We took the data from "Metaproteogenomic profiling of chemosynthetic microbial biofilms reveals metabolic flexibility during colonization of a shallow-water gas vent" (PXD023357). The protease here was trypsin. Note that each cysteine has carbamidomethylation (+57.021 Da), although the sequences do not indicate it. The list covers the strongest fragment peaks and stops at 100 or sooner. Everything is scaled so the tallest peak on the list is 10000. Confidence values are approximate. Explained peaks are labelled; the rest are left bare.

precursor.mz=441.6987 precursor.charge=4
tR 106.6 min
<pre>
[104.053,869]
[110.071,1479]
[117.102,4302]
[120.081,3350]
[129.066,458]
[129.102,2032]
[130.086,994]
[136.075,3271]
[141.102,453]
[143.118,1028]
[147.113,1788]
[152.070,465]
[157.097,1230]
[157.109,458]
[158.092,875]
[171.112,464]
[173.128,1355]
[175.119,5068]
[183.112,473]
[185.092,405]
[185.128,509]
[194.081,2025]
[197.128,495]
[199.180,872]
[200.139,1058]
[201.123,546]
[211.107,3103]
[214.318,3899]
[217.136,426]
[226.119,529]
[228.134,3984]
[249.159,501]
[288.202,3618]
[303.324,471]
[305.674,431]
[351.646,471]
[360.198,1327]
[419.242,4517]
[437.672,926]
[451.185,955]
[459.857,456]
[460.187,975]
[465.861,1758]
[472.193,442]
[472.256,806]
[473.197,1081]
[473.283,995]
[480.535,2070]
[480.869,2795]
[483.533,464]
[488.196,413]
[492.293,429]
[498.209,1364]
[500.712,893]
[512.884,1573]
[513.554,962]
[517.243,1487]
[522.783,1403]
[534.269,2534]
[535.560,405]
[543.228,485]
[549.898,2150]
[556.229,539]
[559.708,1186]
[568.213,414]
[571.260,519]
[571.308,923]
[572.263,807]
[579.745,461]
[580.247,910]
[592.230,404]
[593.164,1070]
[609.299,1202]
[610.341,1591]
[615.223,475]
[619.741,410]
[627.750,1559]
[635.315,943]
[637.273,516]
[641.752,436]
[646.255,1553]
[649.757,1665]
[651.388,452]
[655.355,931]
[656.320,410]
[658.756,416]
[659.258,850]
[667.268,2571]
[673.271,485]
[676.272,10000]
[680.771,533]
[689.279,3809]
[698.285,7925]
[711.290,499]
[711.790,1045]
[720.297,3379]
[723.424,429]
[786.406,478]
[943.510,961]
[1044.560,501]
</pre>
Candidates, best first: no reliable match